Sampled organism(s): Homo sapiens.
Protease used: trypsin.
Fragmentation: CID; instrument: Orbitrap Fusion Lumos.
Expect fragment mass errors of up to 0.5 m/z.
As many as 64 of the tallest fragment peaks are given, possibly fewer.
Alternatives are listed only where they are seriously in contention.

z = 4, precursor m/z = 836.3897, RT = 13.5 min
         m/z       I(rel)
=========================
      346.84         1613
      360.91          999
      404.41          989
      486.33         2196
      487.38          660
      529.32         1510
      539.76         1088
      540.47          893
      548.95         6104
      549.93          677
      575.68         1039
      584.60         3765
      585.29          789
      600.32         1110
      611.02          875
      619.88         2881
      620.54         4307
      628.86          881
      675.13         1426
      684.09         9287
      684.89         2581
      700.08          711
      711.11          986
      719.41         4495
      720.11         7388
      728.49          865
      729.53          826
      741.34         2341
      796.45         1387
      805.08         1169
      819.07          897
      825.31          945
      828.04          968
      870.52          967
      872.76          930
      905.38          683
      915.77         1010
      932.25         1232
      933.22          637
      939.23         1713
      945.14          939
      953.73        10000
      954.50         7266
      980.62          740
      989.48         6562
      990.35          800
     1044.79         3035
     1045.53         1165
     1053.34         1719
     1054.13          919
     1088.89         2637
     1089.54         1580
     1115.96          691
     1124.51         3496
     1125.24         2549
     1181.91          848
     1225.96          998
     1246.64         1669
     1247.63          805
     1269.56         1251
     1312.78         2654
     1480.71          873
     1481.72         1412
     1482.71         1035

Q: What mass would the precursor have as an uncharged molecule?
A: 3341.530 Da, i.e. (m/z − 1.00728) × 4.

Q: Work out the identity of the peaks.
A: 360.91 b5++; 404.41 b6++; 486.33 b3; 487.38 b3 M+1; 529.32 y4; 548.95 b9++; 584.60 b10++; 600.32 y5; 619.88 b11++; 684.09 b12++; 700.08 b19+++; 719.41 b13++; 728.49 y6; 805.08 y15++; 825.31 b23+++; 870.52 y8; 872.76 b25+++; 905.38 y17++; 932.25 b17++; 953.73 y18++; 1053.34 y20++; 1088.89 y21++; 1124.51 y22++; 1181.91 y23++; 1246.64 y12; 1247.63 y12 M+1; 1480.71 y14

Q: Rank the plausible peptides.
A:
1. [TMT6plex]-AGQPHSSSDAAQAPAEQPHSSSDAAQAPC[Carbamidomethyl]PR - confident

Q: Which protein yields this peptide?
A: DNA-3-methyladenine glycosylase (MPG, P29372), residues 28 to 58.

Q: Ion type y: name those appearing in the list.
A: y4, y5, y6, y8, y12, y14, y15, y17, y18, y20, y21, y22 and y23.

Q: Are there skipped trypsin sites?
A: No missed cleavages.